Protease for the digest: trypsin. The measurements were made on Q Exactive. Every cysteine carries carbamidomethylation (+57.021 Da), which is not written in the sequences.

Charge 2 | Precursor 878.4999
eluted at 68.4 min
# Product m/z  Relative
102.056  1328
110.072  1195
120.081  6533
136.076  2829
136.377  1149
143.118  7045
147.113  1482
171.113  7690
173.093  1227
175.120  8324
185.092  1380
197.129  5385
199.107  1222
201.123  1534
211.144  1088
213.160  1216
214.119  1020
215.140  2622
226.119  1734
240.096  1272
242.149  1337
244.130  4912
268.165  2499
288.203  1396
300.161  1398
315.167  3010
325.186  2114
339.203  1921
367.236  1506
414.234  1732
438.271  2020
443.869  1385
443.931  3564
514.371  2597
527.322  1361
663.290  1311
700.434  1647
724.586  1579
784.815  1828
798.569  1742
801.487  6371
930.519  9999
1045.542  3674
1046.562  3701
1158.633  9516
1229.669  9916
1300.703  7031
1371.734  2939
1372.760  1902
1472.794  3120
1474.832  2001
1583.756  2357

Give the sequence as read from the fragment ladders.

Precursor m/z 878.4999, charge 2+, neutral mass 1754.985 Da.

Here is the y series, read from the C-terminus and starting from water plus a proton (19.018):
y1 175.120: +156.102 = R
y2 288.203: +113.083 = L/I
y4 514.371: +226.168 = a mass that would fit L/I + L/I
y? 700.434: +186.063 = a gap that may be W, or A + D, or E + G (this step gives no order)
y? 801.487: +101.053 = T
y? 930.519: +129.032 = E
y? 1045.542: +115.023 = D
y? 1158.633: +113.091 = L/I
y? 1229.669: +71.036 = A
y? 1300.703: +71.034 = A
y? 1371.734: +71.031 = A
y? 1472.794: +101.060 = T
Last y ion to whole peptide (MH+): 283.20 = unidentified residues

Reading from the N-terminal end, the b series starts at a proton (1.007):
b2 171.113: +170.106 = a gap that may be A + V, or G + L/I (this step gives no order)
b? 527.322: +356.209 = unidentified residues

b 171.113 plus y 1472.794 differs from the neutral mass plus two protons by 113.09 = L/I

Putting the steps together: [170.106]LTAAALDET[186.063][226.168]LR. This is not a full sequence. Read L as L or I.

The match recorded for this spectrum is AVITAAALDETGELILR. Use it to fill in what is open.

- AV: calculated 170.106, observed 170.106
- GE: calculated 186.064, observed 186.063
- LI: calculated 226.168, observed 226.168
Whole peptide: calculated 1754.978 Da, measured 1754.985.

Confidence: confident, 99%
Fragment ions: 102.056 (Imm-E), 143.118 (a2), 171.113 (b2), 173.093 (internal TA), 175.120 (y1), 197.129 (internal IT-H2O), 213.160 (internal VI), 214.119 (internal AAA), 215.140 (internal IT), 226.119 (internal TAA-H2O), 244.130 (internal TAA), 288.203 (y2), 315.167 (internal TAAA), 367.236 (b4-H2O), 438.271 (b5-H2O), 514.371 (y4), 527.322 (b6), 700.434 (y6), 801.487 (y7), 930.519 (y8), 1045.542 (y9), 1158.633 (y10), 1229.669 (y11), 1300.703 (y12), 1371.734 (y13), 1472.794 (y14)